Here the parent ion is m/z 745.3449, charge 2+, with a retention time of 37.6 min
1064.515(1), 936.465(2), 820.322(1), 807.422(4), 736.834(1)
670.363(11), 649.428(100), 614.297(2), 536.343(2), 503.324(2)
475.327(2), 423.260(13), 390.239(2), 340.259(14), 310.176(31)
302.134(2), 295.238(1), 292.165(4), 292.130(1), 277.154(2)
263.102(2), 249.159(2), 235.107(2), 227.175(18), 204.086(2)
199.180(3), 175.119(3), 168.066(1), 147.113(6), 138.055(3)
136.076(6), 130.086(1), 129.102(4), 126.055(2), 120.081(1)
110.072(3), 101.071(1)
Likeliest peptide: N[+0.9840]FYQEHPNVANR - strong, 85%; anything else - very weak, 15%
PTMs: deamidation on N1
Molecular formula: C65H92N20O21
Calculated mass: 1488.6746 Da
Explained intensity: 15%
Backbone bonds with an ion: 6 of 11
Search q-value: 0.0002
From protein: ATP-dependent RNA helicase p62 (Rm62, P19109)
Protein positions: 245-256
Organism: Drosophila melanogaster
Precursor neutral mass: 1488.675 Da
Residues the ladder does not order: N1-F2, P7-N11
Annotation: 670.363 (y6), 136.076 (Y immonium), 807.422 (y7), 175.119 (y1), 110.072 (H immonium), 235.107 (a2), 936.465 (y8), 263.102 (b2), 614.297 (y10++), 120.081 (F immonium), 101.071 (Q immonium), 1064.515 (y9), 736.834 (precursor-NH3++), 820.322 (b6)

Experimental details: Organism: Drosophila melanogaster. The digesting enzyme was trypsin. MS2 spectra: HCD, acquired on Q Exactive.